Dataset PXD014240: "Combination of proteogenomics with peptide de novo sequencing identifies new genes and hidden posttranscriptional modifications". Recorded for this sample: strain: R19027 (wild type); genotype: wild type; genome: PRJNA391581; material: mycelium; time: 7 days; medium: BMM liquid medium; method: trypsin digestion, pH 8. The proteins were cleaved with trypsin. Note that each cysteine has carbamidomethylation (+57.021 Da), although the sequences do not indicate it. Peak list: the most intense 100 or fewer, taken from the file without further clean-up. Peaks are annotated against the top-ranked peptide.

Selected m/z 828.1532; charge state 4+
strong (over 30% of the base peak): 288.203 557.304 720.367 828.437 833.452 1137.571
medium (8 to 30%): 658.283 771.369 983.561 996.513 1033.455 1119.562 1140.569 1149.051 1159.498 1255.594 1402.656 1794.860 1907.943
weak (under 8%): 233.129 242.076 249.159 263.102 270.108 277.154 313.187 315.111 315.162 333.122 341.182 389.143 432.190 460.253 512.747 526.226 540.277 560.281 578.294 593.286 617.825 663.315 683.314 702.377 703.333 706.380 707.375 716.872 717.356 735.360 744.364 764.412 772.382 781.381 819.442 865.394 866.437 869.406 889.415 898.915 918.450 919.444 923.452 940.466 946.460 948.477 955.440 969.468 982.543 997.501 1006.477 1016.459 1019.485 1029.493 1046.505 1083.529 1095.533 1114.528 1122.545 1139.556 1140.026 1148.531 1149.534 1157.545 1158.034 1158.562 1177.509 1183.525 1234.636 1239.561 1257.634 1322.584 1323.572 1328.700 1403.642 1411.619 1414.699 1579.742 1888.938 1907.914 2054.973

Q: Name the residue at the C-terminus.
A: Arginine, symbol R.

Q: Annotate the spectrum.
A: 249.159 = int(YL-CO), 263.102 = int(FD), 270.108 = int(PGD), 277.154 = int(YL), 288.203 = y2, 315.111 = b3-H2O, 333.122 = b3, 432.190 = b4, 460.253 = y4, 512.747 = b9++, 540.277 = y5-NH3, 557.304 = y5, 560.281 = b5, 578.294 = int(PEHTL), 617.825 = b11++, 658.283 = int(PPTM(+15.99)TN), 703.333 = y6-NH3, 716.872 = b13++, 720.367 = y6, 781.381 = b14-H2O++, 833.452 = y7, 889.415 = b16-NH3++, 918.450 = b24+++, 923.452 = b8, 996.513 = y8, 1006.477 = b9-H2O, 1019.485 = b18-NH3++, 1029.493 = y18-H2O++, 1046.505 = y27+++, 1083.529 = y9, 1119.562 = b10-H2O, 1122.545 = y10-H2O, 1137.571 = b10, 1140.569 = y10, 1148.531 = b21-H2O++, 1149.051 = b21-NH3++, 1157.545 = b21++, 1234.636 = b11, 1255.594 = y11, 1402.656 = y12, 1414.699 = b13-H2O, 1579.742 = b14, 1794.860 = b16, 1907.943 = b17, 2054.973 = b18

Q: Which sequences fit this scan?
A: ATCVKPEHTLPPTM(+15.99)TNLFDGSYLYPGDLR
Posterior probability: 0.99

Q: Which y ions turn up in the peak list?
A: y2, y4, y5, y6, y7, y8, y9, y10, y11, y12 and y27.